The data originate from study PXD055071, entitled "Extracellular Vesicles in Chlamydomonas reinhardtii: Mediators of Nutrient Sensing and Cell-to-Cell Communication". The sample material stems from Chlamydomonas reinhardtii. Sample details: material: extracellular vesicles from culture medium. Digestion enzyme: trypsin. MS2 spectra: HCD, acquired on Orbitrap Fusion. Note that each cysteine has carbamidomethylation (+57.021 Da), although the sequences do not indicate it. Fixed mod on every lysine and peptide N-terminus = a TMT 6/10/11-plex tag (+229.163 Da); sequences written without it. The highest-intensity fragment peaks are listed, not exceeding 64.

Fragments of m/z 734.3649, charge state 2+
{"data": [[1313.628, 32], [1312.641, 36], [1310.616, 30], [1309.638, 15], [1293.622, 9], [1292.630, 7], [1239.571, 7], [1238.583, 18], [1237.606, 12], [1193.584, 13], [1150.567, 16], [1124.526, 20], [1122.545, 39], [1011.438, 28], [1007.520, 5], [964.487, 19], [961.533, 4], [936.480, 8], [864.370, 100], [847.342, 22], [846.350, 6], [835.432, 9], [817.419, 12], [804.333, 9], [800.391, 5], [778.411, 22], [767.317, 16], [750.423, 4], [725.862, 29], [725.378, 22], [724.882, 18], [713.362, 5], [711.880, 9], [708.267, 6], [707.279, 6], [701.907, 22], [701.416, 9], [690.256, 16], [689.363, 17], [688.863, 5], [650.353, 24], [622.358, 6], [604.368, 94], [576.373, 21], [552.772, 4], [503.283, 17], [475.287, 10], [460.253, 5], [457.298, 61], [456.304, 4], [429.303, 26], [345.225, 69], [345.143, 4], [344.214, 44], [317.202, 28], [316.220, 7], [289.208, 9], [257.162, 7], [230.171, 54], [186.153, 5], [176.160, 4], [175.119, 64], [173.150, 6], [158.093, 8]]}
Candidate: NLFPPYGCDR
Conf.: 0.99
Mods: only the fixed ones
Precursor mass error: -1.8 ppm
Backbone bonds with an ion: 6 of 9
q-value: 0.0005
From protein: Pherophorin domain-containing protein (CHLRE_17g696700v5, A0A2K3CNM5)
Protein positions: 36-45
Order not fixed by the main ion series: P5-Y6, G7-D9
What each peak is: y1-NH3 at 158.09; y1 at 175.12; intact tag at 230.17; a1 at 316.22; b1 at 344.21; a2 at 429.30; b2 at 457.30; a3 at 576.37; b3 at 604.37; int. PPYGCD at 690.26; b4 at 701.42; precursor-NH3^2+ at 725.86; y6 at 767.32; y7-NH3 at 847.34; y7 at 864.37; b6 at 961.53; y8 at 1011.44; y9 at 1124.53; b9 at 1293.62